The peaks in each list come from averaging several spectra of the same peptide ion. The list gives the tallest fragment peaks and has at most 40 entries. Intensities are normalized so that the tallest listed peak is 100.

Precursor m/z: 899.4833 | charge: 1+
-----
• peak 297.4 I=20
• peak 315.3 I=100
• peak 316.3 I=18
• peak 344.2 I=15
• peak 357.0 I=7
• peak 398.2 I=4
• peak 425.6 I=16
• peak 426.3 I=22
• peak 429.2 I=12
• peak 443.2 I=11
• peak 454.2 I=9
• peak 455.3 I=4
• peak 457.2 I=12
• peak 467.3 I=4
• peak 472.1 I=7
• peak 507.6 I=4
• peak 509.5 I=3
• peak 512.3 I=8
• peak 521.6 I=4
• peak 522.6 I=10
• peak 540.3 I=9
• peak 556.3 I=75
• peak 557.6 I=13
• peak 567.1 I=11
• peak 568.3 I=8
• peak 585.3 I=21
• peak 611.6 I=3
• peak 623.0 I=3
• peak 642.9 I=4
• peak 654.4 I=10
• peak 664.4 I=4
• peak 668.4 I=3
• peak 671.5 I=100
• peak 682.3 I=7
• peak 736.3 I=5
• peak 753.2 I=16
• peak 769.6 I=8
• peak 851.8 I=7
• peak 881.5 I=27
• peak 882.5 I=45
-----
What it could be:
1) LDDIQPAK	very high, 99%
Modified residues: none | Formula: C39H66N10O14 | Theoretical neutral mass: 898.4760 Da | Share of listed intensity explained: 69% | Backbone bonds with an ion: 5 of 7 | Protein: Periplasmic chaperone PpiD (ppiD, P0ADY1) | Location: 353-360 | Organism: Escherichia coli | Order not shown by the fragments: L1-D2, P6-A7
Ion assignments:
y3	315.3
y4	443.2
y5	556.3
y6	671.5
b3	344.2
b4	457.2
b5	585.3
b7	753.2
b5-H2O	567.1
b6-H2O	664.4
a4	429.2
a6 or y6-NH3	654.4
precursor-H2O	881.5
precursor-NH3	882.5

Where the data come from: Sample species: Escherichia coli. The method of fragmentation was CID. Fragment tolerance: 0.5 m/z.